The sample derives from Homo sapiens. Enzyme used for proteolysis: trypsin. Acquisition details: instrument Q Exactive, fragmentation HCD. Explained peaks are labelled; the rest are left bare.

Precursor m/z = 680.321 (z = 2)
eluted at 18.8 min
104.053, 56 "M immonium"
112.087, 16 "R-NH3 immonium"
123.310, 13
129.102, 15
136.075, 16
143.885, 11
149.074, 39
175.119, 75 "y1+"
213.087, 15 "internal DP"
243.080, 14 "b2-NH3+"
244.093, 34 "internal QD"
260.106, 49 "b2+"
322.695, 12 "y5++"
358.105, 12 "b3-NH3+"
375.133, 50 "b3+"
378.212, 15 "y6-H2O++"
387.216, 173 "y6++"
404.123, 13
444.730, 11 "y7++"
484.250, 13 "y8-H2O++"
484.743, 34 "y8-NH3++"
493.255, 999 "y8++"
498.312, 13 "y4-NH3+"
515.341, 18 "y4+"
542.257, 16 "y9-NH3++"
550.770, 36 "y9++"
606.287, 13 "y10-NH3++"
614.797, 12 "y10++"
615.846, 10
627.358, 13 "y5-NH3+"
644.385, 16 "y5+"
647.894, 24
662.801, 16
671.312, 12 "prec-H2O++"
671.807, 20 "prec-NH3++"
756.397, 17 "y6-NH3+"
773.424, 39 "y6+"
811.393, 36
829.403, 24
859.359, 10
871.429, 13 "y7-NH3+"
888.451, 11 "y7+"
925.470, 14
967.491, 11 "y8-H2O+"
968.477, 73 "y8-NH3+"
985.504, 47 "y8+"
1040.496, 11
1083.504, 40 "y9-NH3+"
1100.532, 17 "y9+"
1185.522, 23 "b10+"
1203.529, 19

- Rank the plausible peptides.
  MQDPDEEALRR
Posterior probability: 99%

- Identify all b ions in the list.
  b2, b3 and b10.

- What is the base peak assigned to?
  The signal at m/z 493.255 is annotated y8++: the last 8 residues (PDEEALRR), charge 2+.

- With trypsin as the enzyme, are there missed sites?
  The count is 1, after R10.